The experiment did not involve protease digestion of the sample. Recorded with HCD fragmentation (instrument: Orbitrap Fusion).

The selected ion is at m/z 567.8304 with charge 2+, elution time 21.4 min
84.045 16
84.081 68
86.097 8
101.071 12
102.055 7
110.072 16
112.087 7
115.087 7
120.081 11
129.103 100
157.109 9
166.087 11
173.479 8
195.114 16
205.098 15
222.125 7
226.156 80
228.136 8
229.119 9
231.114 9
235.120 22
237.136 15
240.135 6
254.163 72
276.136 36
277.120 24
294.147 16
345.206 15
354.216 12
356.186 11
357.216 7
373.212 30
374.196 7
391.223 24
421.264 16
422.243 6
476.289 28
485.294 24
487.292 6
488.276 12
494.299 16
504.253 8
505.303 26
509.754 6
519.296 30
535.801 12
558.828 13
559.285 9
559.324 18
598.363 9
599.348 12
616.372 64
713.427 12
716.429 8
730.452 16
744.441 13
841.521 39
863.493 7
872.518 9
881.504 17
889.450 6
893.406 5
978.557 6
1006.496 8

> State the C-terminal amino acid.
Phenylalanine, F.

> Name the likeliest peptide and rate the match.
RPHPKPKQF [confident]

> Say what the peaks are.
84.05 is imm Q-NH3, 84.08 is imm K-NH3, 101.07 is imm Q, 110.07 is imm H, 112.09 is imm R-NH3, 120.08 is imm F, 166.09 is y1, 226.16 is PK internal, 235.12 is PH internal, 237.14 is b2-NH3, 254.16 is b2, 276.14 is y2-H2O, 277.12 is y2-NH3, 294.15 is y2, 354.22 is PKQ internal, 357.22 is b6 2+, 373.21 is b3-H2O, 374.20 is b3-NH3, 391.22 is b3, 421.26 is b7 2+, 422.24 is y3, 476.29 is b8-H2O 2+, 485.29 is b8 2+, 488.28 is b4, 519.30 is y4, 558.83 is p-H2O 2+, 559.32 is p-NH3 2+, 598.36 is b5-H2O, 599.35 is b5-NH3, 616.37 is b5, 713.43 is b6, 744.44 is y6, 841.52 is b7, 881.50 is y7, 978.56 is y8